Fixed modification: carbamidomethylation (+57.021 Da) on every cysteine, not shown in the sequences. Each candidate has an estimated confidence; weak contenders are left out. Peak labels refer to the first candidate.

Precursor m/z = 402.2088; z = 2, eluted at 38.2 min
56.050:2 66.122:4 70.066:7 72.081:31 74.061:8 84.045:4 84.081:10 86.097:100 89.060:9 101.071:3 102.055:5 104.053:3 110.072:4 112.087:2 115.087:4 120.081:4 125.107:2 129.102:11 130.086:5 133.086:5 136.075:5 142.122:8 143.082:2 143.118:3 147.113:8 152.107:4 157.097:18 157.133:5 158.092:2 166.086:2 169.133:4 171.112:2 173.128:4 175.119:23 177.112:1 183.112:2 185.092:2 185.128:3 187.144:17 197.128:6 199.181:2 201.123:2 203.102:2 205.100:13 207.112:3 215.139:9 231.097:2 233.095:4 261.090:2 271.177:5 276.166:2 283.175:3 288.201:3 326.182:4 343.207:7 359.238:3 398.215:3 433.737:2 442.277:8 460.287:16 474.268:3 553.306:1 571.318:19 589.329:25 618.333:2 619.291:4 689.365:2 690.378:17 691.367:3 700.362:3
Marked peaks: [(175.119, "y1 +R"), (343.207, "y3 +PA"), (442.277, "y4 +V"), (571.318, "y5 +E"), (233.095, "b2 +TM"), (158.092, "y1-17"), (326.182, "y3-17"), (553.306, "y5-18"), (74.061, "a1"), (205.100, "a2"), (70.066, "immonium P"), (72.081, "immonium V"), (84.045, "immonium E-18"), (102.055, "immonium E"), (104.053, "immonium M"), (112.087, "immonium R-17")]
Top candidate: TMEVPAR
Reliability: confident, 98%
Lower-ranked matches: none
Precursor error: +2.9 ppm
Cleavages seen: 4 of 6
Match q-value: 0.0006
Source protein: Villin-like protein (Vill, Q91YD6)
Measured neutral mass: 802.403 Da
Stretches of unproven order: T1-M2, P5-A6

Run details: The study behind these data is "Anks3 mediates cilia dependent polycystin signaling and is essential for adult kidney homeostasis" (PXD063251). Sample from Mus musculus. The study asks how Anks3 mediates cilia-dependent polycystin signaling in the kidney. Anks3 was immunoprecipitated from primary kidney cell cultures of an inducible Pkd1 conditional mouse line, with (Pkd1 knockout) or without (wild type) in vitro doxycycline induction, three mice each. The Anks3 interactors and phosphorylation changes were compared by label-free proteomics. The sample: strain: Pkd1 flox/flox; Pax8rtTA; TetOCre; material: primary kidney cell culture; extract: anti-Anks3 immunoprecipitate, 75 kDa gel band. Proteins were cut into peptides with trypsin. The instrument was Q Exactive Plus.